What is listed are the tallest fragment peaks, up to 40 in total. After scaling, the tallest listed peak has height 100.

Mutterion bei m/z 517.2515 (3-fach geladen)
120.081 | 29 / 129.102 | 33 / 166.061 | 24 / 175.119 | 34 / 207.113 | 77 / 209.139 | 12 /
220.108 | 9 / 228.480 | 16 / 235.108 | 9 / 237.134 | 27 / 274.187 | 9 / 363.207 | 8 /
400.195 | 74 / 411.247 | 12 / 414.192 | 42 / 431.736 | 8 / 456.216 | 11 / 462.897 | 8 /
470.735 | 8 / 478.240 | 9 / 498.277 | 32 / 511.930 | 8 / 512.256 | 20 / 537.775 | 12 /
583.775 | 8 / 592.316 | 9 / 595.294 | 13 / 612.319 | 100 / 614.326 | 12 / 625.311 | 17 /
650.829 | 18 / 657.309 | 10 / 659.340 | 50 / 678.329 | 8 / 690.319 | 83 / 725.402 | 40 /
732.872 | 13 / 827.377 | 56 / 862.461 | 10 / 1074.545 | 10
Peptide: VHFSGESKENIM(ox)R - 0.90
Precursor error: -1.8 ppm; Intensity explained: 13%; Cleavages seen: 4 of 12; Protein: Serine/threonine-protein kinase Nek2 (NEK2, P51955); Protein's organism: Homo sapiens; Observed mass: 1548.733 Da
Explained peaks:
y1	175.12
Imm-F	120.08
b2	237.13
a2	209.14
y5-CH4SO	614.33
y5	678.33
y10(2+)	583.78
Probable co-eluting peptide: SFSRPDHLNSHVR, 3+, precursor 517.93. Ions: b2 235.11, y2 274.19, y3 411.25, b4 478.24, y4 498.28, y5 612.32, b6 690.32, y6 725.40, b7 827.38, y7 862.46, y9 1074.55

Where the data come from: The sample was taken from Homo sapiens. Enzymatic digestion was performed using trypsin. The mass spectrometer used was Orbitrap Exploris 480, with HCD as the fragmentation method.